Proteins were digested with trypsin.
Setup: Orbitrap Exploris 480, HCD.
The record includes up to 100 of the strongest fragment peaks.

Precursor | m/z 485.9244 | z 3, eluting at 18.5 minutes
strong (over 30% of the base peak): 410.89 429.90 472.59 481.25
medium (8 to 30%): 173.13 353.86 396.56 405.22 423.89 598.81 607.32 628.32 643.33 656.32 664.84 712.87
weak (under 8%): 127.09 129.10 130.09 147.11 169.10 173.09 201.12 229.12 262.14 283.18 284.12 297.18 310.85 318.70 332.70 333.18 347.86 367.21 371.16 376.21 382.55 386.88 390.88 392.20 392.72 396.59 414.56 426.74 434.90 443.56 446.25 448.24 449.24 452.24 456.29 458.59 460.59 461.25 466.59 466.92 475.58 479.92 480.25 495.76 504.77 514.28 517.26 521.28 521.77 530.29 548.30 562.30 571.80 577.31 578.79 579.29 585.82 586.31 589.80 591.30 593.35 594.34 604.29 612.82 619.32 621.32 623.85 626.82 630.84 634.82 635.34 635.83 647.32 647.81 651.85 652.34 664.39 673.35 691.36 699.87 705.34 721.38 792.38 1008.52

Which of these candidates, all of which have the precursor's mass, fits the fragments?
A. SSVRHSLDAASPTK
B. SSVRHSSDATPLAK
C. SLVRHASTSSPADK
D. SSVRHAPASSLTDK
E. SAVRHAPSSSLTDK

C fits best. Series b and y, matched ions: 1 for A, 1 for B, 17 for C, 3 for D and 2 for E.

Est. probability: 0.99
Peak identities:
ion	m/z
y1-18	129.10
y1-17	130.09
y1	147.11
a2	173.13
b2	201.12
y2	262.14
b5^2+	297.18
b6^2+	332.70
y3	333.18
b7-18^2+	367.21
b7^2+	376.21
b8^2+	426.74
b4	456.29
b9-18^2+	461.25
parent-18^3+	479.92
parent-18^3+ isotope	480.25
b10-18^2+	504.77
y5	517.26
y11^2+	578.79
b5	593.35
y6	604.29
y12-18^2+	619.32
y12^2+	628.32
b6	664.39
y7	705.34
y8	792.38
b10-18	1008.52